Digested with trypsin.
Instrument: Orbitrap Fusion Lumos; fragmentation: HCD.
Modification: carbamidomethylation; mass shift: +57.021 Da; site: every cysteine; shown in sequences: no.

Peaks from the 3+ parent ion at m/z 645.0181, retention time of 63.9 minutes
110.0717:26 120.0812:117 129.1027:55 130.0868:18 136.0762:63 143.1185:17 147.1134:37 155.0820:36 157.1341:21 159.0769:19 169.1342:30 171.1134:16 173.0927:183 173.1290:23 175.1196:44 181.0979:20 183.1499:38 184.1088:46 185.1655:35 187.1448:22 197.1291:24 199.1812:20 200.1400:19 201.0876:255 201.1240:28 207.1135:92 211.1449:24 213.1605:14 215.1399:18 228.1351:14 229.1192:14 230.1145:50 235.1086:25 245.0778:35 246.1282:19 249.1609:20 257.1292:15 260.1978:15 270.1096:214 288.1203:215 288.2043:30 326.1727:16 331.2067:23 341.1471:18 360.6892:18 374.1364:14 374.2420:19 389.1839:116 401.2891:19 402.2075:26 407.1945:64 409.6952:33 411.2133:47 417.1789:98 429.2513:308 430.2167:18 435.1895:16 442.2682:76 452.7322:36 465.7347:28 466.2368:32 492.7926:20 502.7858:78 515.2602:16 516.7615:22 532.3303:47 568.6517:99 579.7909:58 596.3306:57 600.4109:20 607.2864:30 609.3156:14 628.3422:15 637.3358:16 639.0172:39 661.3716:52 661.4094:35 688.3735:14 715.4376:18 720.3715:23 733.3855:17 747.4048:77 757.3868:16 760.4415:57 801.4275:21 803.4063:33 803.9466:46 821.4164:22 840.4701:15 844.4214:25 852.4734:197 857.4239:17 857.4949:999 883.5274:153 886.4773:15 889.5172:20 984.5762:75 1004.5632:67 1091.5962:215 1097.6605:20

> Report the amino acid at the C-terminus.
Lysine, symbol K.

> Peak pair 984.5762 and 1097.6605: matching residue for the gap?
The spacing comes out at 113.0843. That corresponds to leucine or isoleucine (L/I), residue mass 113.0841.

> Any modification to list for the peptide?
No reportable modification.

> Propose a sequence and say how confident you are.
AGTPLSDGHITPADILNIK
Confidence: firm

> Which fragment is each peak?
110.07 = imm. H | 129.10 = y1-H2O | 130.09 = y1-NH3 | 147.11 = y1 | 230.11 = b3 | 260.20 = y2 | 374.24 = y3 | 409.70 = b9-H2O++ | 442.27 = y8++ | 466.24 = b10-H2O++ | 492.79 = y9++ | 516.76 = b11-H2O++ | 568.65 = y16+++ | 600.41 = y5 | 639.02 = p-H2O+++ | 715.44 = y6 | 747.40 = y14++ | 803.95 = y15++ | 852.47 = y16++ | 883.53 = y8 | 984.58 = y9 | 1097.66 = y10